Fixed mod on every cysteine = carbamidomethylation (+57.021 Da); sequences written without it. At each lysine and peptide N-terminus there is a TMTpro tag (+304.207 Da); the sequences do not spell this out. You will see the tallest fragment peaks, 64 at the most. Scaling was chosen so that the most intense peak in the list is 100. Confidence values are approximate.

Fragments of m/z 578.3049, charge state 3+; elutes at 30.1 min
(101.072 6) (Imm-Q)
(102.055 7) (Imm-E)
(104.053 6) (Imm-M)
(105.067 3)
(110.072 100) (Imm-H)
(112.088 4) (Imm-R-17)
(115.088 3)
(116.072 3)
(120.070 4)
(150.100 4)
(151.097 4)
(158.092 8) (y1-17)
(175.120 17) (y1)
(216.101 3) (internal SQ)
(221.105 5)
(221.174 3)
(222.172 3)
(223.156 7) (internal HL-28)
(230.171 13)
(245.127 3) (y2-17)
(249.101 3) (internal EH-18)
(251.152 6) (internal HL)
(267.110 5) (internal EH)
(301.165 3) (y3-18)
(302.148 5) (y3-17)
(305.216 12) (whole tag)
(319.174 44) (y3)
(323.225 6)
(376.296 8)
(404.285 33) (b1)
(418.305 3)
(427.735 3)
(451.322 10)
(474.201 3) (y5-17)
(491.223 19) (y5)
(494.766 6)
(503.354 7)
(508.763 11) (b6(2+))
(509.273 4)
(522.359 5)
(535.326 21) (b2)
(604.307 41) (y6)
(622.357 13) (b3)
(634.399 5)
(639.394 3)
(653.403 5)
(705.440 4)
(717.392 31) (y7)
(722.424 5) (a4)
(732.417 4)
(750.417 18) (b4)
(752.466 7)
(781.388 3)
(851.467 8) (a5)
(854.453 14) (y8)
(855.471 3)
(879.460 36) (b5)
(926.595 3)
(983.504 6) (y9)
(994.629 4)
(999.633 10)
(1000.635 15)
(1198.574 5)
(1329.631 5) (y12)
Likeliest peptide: VMSQEHLLGDGSR
Chance of being right: 0.99
Could also be: none
Modifications: only the fixed ones | Calculated monoisotopic mass: 1731.8899 Da | Error: +1.7 ppm | Share of listed intensity explained: 75% | Backbone bonds with an ion: 10 of 12 | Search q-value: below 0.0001 | Source protein: Protein shisa-7 (Shisa7, Q8C3Q5) | Organism: Mus musculus

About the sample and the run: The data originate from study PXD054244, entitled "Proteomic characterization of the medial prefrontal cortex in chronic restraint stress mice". The sample under study is from Mus musculus. Recorded for this sample: material: medial prefrontal cortex. Protein digestion was performed with trypsin. Data acquired on Orbitrap Fusion Lumos.